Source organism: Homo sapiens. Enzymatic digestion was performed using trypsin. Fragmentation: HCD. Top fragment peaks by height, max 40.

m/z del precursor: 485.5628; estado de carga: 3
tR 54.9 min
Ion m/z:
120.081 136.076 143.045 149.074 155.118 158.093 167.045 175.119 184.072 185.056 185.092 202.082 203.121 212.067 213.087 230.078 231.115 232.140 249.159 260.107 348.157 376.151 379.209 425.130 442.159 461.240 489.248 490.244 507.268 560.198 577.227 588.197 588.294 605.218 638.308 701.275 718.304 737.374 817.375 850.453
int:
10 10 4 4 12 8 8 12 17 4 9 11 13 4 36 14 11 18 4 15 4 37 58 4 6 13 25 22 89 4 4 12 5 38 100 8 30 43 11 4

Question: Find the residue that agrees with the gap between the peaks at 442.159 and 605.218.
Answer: The gap is 163.059, which matches tyrosine (Y), residue mass 163.063.

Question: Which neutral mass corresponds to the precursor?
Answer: Evaluating 3 × (m/z − 1.00728) gives 1453.667 Da.

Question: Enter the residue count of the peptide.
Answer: 12 residues.

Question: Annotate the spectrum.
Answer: [(175.119, "y1 +R"), (232.140, "y2 +G"), (379.209, "y3 +F"), (507.268, "y4 +Q"), (638.308, "y5 +M"), (737.374, "y6 +V"), (850.453, "y7 +I"), (230.078, "b2 +ND"), (442.159, "b4 +PD"), (605.218, "b5 +Y"), (718.304, "b6 +I"), (817.375, "b7 +V"), (158.093, "y1-NH3"), (490.244, "y4-NH3"), (212.067, "b2-H2O"), (425.130, "b4-NH3"), (588.197, "b5-NH3"), (701.275, "b6-NH3"), (202.082, "a2"), (577.227, "a5"), (185.092, "internal DP-CO"), (203.121, "internal VM-CO"), (213.087, "internal DP"), (231.115, "internal VM"), (260.107, "internal MQ"), (376.151, "internal PDY"), (120.081, "Imm-F"), (136.076, "Imm-Y")]

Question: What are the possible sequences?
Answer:
  NDPDYIVMQFGR (0.99)

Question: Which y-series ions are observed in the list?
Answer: y1, y2, y3, y4, y5, y6 and y7.

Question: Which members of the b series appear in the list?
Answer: b2, b4, b5, b6 and b7.

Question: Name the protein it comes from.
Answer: Tubby-related protein 3 (TULP3, O75386), residues 397 to 408; number of other genes with the same peptide: 1.

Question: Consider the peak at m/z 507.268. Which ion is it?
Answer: m/z 507.268 is labelled y4, which refers to the last 4 residues (QFGR), charge 1+.